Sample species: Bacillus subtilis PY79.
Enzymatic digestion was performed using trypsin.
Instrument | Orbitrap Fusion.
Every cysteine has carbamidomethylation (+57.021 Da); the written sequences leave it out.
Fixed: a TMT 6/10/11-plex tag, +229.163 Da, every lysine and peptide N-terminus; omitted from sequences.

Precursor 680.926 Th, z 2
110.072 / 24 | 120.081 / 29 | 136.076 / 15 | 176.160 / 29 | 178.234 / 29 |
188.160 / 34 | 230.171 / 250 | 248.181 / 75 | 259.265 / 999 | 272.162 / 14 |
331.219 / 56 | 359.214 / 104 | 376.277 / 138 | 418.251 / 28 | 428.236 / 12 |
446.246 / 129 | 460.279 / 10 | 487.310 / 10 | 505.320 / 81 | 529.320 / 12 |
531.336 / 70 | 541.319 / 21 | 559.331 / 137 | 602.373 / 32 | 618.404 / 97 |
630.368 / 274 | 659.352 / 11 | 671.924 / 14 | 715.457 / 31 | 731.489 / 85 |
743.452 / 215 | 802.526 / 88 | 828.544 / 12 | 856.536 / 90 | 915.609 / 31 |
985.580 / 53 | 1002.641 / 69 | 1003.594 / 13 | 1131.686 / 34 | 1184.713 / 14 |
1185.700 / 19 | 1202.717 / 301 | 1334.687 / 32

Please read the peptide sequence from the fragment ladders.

Precursor m/z 680.926, charge 2+, neutral mass 1359.837 Da.

Reading from the C-terminal end, the y series starts at water plus a proton (19.018):
y1 376.277: +357.259 = K(+229.16)
y2 505.320: +129.043 = E
y3 618.404: +113.084 = L/I
y4 731.489: +113.085 = L/I
y5 802.526: +71.037 = A
y6 915.609: +113.083 = L/I
y7 1002.641: +87.032 = S
What is left from the last y ion to MH+: 358.20 = E with the terminal +229.16

For the b series, read from the N-terminus and start from a proton (1.007):
b1 359.214: +358.207 = E with the terminal +229.16
b2 446.246: +87.032 = S
b3 559.331: +113.085 = L/I
b4 630.368: +71.037 = A
b5 743.452: +113.084 = L/I
b6 856.536: +113.084 = L/I
b7 985.580: +129.044 = E
Step from the last b ion to MH+ less water: 357.25 = K(+229.16)

The match is the peptide ESLALLEK. Its calculated mass is 1359.838 Da. The masses do not tell L from I, so that choice is not read from the ladders.

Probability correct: 0.99
Assigned peaks: 376.28 is y1, 505.32 is y2, 618.40 is y3, 731.49 is y4, 802.53 is y5, 915.61 is y6, 1002.64 is y7, 359.21 is b1, 446.25 is b2, 559.33 is b3, 630.37 is b4, 743.45 is b5, 856.54 is b6, 985.58 is b7, 487.31 is y2-H2O, 428.24 is b2-H2O, 541.32 is b3-H2O, 331.22 is a1, 418.25 is a2, 531.34 is a3, 602.37 is a4, 715.46 is a5, 828.54 is a6, 671.92 is p-H2O++, 272.16 is int SLA, 230.17 is whole tag